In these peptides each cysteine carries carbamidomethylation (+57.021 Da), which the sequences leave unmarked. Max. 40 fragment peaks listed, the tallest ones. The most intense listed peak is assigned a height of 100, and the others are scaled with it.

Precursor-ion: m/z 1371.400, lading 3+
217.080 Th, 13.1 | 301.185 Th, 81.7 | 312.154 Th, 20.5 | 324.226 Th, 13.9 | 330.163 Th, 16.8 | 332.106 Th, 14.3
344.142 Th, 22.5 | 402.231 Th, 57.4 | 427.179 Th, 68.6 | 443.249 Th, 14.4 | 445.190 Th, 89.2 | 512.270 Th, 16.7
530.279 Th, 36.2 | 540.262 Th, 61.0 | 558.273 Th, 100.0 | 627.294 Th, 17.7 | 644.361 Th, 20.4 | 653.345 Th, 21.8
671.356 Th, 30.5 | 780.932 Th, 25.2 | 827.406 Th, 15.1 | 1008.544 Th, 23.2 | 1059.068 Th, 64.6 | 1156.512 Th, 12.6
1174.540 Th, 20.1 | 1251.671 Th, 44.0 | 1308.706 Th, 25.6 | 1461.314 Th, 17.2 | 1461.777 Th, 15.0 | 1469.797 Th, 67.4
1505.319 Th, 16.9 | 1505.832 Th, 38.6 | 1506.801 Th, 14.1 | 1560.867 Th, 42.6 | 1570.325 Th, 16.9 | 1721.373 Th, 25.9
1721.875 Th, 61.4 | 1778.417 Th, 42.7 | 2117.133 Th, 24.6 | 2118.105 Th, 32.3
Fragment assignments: internal-DT (217.080); y(3) (301.185); internal-DTI-H2O (312.154); internal-PIL (324.226); internal-DTI (330.163); internal-DDT (332.106); b(3) (344.142); y(4) (402.231); b(4)-H2O (427.179); internal-DTII (443.249); b(4) (445.190); a(5) (530.279); b(5)-H2O (540.262); b(5) (558.273); y(6) (644.361); b(6)-H2O (653.345); b(6) (671.356); y(15) 2+ (780.932); b(8)-H2O (827.406); y(9) (1008.544); y(20) 2+ (1059.068); b(11) (1174.540); y(24) 2+ (1251.671); y(28)-NH3 2+ (1461.314); y(28) 2+ (1469.797); y(29) 2+ (1505.319); y(29) 2+ iso1 (1505.832); y(15) (1560.867); y(20) (2117.133)
Possible sequences:
- LDDTIISSEEAPILIGNTLPLTNMPLGTAIHNIEITPGK (confidence 90%)
PTMs: none; Bond coverage: 13 of 38; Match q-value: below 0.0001; Protein: Large ribosomal subunit protein uL2c (rpl2, P06378); Observed mass: 4111.178 Da; Residues the ladder does not order: L1-D3, S7-E10, P12-I15, G16-L19, P20-M24, P25-I30, H31-I33, E34-I35, P37-K39

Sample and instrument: In terms of species, the sample is from Marchantia polymorpha. Sample conditions: run type: fraction series; material: thallus with rhizoids; pooled conditions: Tak-1, Tak-2, Mpfer-1, Mpmri-1; extract: strong cation exchange fractionation; fraction: SCX fraction 8. The protease here was trypsin. The measurements used Q Exactive Plus as the mass spectrometer and HCD for fragmentation.